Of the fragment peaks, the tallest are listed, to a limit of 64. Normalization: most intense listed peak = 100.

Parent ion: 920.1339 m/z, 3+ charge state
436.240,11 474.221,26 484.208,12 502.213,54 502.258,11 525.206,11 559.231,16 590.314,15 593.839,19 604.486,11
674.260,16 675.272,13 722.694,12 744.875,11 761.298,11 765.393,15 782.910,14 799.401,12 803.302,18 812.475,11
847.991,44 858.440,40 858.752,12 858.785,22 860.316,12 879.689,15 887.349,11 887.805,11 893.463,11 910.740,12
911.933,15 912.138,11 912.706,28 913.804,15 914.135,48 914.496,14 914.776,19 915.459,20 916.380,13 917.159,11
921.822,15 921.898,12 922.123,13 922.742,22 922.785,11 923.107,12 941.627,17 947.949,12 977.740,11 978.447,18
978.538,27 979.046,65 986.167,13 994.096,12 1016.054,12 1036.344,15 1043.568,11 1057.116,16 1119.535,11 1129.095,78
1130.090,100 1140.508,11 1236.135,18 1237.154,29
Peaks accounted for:
ion	m/z
y10 2+	593.839
y14 2+	812.475
y15 2+ +A	847.991
y18 2+ +GGF	978.538
y21 2+ +GDE	1129.095
y23 2+ +N(deam)V	1236.135
b5	502.213
b6 +G	559.231
b7 +D	674.260
b8 +E	803.302
b9 +G	860.316
b5-H2O	484.208
a5	474.221
precursor-H2O 3+	914.135
Putative peptide: DATN(deam)VGDEGGFAPNILENKEALELLK (80%); or another sequence or form (20%)

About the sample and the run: Derived from Bos taurus. Microbial cells washed off faeces with tert-butanol/Tween buffer, bead-beaten in SDS lysis buffer, cleaned by SDS-PAGE, in-gel trypsin digestion; nano-LC-MS/MS on a timsTOF Pro. Conditions of this sample: material: feces; setting: rewilded free-ranging herd, forest and coastal foraging; extract: microbial cell protein, in-gel tryptic digest. The proteins underwent trypsin digestion. Acquired on timsTOF Pro.